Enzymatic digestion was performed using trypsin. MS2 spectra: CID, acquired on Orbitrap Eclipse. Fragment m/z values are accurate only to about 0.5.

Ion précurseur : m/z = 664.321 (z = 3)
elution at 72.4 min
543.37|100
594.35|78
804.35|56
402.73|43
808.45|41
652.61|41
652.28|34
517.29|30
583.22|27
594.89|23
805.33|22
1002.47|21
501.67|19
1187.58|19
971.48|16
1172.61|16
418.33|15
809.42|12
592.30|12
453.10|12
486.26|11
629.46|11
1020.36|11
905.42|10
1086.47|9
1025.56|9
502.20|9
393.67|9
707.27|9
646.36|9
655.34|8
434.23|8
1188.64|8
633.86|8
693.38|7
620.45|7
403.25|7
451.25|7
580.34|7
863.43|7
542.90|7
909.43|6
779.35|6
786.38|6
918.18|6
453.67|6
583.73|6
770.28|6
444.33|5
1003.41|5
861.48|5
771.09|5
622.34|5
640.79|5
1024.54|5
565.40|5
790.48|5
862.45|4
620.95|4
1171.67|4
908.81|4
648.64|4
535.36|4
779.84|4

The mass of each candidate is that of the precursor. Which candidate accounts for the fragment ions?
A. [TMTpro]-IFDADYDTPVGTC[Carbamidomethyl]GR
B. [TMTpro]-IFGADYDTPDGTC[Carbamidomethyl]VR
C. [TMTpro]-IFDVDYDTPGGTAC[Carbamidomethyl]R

Best fit: B
Per candidate, the matched b and y ions number 3 for A, 17 for B and 5 for C.

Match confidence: near certain
Annotated peaks: 393.67 y7-H2O++, 402.73 y7++, 418.33 b1, 434.23 y3, 453.10 y8++, 501.67 y9-H2O++, 517.29 y4-H2O, 535.36 y4, 565.40 b2, 583.22 y10-H2O++, 592.30 y5, 594.35 a3 or b8++, 622.34 b3, 633.86 b9-H2O++, 640.79 y11-H2O++, 693.38 b4, 707.27 y6, 786.38 y7-H2O, 790.48 b5-H2O, 804.35 y7, 805.33 y7 iso1, 808.45 b5, 809.42 b5 iso1, 905.42 y8, 971.48 b6, 1002.47 y9-H2O, 1020.36 y9, 1086.47 b7, 1187.58 b8, 1188.64 b8 iso1